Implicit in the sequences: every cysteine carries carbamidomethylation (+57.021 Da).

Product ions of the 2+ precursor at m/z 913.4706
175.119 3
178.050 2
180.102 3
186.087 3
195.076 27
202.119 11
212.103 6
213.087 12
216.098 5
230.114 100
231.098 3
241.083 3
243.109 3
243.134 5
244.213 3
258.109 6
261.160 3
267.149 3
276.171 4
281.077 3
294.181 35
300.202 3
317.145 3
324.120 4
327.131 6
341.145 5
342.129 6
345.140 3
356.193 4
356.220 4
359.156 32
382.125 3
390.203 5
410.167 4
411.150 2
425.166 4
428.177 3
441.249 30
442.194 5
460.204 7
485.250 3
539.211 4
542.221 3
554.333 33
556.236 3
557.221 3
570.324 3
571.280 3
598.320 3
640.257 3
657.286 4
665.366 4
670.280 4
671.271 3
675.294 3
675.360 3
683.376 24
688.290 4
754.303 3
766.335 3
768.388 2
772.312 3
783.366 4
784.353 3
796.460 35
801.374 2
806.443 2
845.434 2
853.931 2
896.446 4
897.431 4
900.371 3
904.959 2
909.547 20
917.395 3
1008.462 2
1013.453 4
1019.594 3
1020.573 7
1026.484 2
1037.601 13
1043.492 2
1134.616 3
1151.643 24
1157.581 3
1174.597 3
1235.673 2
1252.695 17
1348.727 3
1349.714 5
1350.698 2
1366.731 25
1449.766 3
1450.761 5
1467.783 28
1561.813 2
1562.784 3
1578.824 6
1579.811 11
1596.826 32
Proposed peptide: TQETNTNQLLELFFK [99%]
Molecular formula: C82H128N20O27
Mass error: +0.5 ppm
Intensity explained: 80%
Cleavages seen: 12 of 14
Taxon: Entamoeba histolytica
Annotation: 294.181 y2, 441.249 y3, 554.333 y4, 683.376 y5, 796.460 y6, 909.547 y7, 1037.601 y8, 1151.643 y9, 1252.695 y10, 1366.731 y11, 1467.783 y12, 1596.826 y13, 230.114 b2, 359.156 b3, 460.204 b4, 675.294 b6, 917.395 b8, 276.171 y2-H2O, 665.366 y5-H2O, 1019.594 y8-H2O, 1020.573 y8-NH3, 1134.616 y9-NH3, 1235.673 y10-NH3, 1348.727 y11-H2O, 1349.714 y11-NH3, 675.360 y11-NH3^2+, 1449.766 y12-H2O, 1450.761 y12-NH3, 1578.824 y13-H2O, 1579.811 y13-NH3, 212.103 b2-H2O, 213.087 b2-NH3, 341.145 b3-H2O, 342.129 b3-NH3, 442.194 b4-H2O, 556.236 b5-H2O, 557.221 b5-NH3, 657.286 b6-H2O, 772.312 b7-NH3, 900.371 b8-NH3, 1013.453 b9-NH3, 202.119 a2, 904.959 precursor-NH3^2+, 216.098 int(TN), 231.098 int(ET), 243.109 int(NQ), 243.134 int(LE), 258.109 int(QE), 261.160 int(LF), 317.145 int(TNT), 327.131 int(ETN-H2O), 345.140 int(ETN), 356.193 int(NQL), 356.220 int(LLE), 390.203 int(ELF)

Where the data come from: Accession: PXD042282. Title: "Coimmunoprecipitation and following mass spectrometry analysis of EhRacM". The sample was obtained from Entamoeba histolytica HM-1:IMSS. Conditions of this sample: strain: HM-1:IMSS; material: trophozoites; genotype: empty vector (pEhEx-HA mock); treatment: DSP crosslinking; medium: BIS medium; extract: anti-HA co-immunoprecipitation eluate. Digestion protease: trypsin. Note that the instrument was Orbitrap Fusion Lumos.